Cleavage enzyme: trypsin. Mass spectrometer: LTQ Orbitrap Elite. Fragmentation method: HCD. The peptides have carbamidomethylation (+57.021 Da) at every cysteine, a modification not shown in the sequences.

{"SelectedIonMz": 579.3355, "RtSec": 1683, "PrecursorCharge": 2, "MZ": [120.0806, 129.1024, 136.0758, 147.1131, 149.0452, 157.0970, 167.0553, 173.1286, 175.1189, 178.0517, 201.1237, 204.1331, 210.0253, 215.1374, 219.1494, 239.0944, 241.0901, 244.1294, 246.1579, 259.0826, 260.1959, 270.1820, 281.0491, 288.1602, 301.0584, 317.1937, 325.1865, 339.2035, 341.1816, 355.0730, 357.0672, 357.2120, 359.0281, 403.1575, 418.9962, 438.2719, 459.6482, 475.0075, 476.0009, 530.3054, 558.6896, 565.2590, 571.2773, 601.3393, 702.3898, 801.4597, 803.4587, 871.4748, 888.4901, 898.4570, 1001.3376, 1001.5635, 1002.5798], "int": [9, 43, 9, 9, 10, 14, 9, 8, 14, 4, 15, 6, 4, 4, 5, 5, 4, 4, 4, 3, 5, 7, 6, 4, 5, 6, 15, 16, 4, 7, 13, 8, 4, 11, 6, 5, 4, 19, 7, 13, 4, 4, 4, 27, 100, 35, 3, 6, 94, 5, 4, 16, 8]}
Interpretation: GVISVTANVAAR
Confidence: secure, 99%
Alternatives: none in contention
Mods: none
Calculated mass: 1156.6564 Da
Error: +0.0 ppm
Matched intensity: 65%
Annotation:
ion	m/z
a2	129.1024
b2	157.0970
IS-CO internal	173.1286
y1	175.1189
IS internal	201.1237
y2	246.1579
b3	270.1820
y3	317.1937
b4-H2O	339.2035
b4	357.2120
b5-H2O	438.2719
y5	530.3054
y6	601.3393
y7	702.3898
y8	801.4597
y9	888.4901
y10	1001.5635